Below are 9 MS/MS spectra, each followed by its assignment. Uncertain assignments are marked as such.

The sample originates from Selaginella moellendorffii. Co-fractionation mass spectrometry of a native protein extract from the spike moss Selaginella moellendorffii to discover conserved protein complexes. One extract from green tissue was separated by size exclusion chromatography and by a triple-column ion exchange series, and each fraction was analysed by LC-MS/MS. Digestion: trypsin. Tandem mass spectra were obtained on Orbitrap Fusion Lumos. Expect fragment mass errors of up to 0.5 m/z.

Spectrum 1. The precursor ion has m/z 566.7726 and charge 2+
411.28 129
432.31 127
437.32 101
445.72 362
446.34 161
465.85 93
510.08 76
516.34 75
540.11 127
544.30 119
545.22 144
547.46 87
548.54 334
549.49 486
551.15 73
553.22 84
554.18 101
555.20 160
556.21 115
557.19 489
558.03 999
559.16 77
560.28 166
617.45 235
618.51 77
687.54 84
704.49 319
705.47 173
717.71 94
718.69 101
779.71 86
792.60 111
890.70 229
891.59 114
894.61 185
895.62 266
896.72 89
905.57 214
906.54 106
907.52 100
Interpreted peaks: y3 (432.31), y4 (560.28), y5 (617.45), y6 (704.49), y7++ (445.72), b4 (516.34), b3-H2O (411.28), precursor-H2O++ (558.03), y5 13C (618.51), y6 13C (705.47)
Assignment: EIWSGQEQR (highly likely, 90%)
Molecular formula: C48H73N15O17
Calculated monoisotopic mass: 1131.5309 Da

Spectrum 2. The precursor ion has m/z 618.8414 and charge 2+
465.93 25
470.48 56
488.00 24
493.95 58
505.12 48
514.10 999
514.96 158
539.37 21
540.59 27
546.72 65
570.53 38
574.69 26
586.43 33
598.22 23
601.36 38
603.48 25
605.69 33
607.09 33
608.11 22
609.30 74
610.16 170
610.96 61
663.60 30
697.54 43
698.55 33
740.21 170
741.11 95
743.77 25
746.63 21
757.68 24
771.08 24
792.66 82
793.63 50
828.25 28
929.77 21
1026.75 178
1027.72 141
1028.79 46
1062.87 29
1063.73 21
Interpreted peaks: no assignments
Assignment: no confident match

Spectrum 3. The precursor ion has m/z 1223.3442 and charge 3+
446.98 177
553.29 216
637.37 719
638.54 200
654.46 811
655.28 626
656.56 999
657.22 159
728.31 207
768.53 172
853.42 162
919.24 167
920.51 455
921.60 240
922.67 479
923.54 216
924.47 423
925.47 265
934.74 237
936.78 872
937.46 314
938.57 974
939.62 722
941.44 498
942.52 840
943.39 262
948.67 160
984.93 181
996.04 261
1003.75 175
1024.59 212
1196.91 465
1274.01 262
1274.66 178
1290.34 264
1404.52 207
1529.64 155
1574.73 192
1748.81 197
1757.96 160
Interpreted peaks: no assignments
Assignment: unidentified

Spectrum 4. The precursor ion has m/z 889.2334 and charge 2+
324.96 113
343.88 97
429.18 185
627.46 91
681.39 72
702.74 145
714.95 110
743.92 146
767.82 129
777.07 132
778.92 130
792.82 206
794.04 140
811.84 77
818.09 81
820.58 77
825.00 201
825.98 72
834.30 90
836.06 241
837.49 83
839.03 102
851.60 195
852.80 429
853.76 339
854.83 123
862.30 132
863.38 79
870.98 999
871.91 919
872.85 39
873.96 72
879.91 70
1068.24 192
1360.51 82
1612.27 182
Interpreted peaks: no assignments
Assignment: not identified

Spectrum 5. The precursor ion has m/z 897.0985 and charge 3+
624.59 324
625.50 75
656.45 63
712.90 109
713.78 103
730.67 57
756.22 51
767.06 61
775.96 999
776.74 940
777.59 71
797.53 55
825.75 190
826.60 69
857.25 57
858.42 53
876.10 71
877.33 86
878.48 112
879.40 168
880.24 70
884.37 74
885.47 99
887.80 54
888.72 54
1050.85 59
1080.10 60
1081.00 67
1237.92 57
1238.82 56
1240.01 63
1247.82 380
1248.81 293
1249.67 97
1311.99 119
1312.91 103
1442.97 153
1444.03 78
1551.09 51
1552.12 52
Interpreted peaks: no assignments
Assignment: unassigned

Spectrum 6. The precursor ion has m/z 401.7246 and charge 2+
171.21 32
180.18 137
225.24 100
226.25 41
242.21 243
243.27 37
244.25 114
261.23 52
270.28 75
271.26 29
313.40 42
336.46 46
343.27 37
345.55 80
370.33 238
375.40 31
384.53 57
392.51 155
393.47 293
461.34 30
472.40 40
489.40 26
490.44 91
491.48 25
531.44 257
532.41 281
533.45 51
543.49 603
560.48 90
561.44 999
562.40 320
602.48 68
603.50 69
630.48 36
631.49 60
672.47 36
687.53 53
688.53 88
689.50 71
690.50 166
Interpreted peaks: y3 (375.40), y4 (490.44), y5 (561.44), y6++ (345.55), b2 (242.21), b3 (313.40), y2-H2O (270.28), y4-H2O (472.40), y6-NH3 (672.47), b2-NH3 (225.24), y4 13C (491.48), y5 13C (562.40)
Assignment: LQADSLR (more likely than not, 65%)

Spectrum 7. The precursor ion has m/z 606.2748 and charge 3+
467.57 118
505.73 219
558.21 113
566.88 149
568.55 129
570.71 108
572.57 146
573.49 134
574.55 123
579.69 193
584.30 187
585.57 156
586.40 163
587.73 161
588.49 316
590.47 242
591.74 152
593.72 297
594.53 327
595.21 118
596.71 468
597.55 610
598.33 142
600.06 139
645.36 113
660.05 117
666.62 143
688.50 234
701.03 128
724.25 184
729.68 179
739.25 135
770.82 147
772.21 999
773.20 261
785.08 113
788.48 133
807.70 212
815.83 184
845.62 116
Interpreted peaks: no assignments
Assignment: none found

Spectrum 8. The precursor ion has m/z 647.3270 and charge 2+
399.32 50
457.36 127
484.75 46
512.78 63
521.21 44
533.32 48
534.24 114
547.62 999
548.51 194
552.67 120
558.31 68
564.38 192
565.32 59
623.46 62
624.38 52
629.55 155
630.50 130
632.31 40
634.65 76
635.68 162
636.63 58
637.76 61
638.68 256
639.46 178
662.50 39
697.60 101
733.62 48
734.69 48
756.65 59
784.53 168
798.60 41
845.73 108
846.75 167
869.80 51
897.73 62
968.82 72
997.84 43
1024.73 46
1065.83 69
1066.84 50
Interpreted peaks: no assignments
Assignment: unidentified

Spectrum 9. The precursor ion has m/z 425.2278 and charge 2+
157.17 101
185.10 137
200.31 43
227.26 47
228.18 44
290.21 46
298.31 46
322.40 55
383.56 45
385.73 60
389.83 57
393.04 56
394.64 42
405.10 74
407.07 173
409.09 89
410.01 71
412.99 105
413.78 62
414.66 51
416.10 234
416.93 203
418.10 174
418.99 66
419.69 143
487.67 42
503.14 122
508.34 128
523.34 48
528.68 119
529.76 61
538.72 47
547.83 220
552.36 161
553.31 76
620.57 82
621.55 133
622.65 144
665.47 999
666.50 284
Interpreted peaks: y2 (322.40), y4 (552.36), y5 (665.47), y6++ (389.83), b2 (185.10), b3 (298.31), a2 or y1-H2O (157.17), y4 13C (553.31), y5 13C (666.50)
Assignment: AILDDFR (more likely than not, 70%)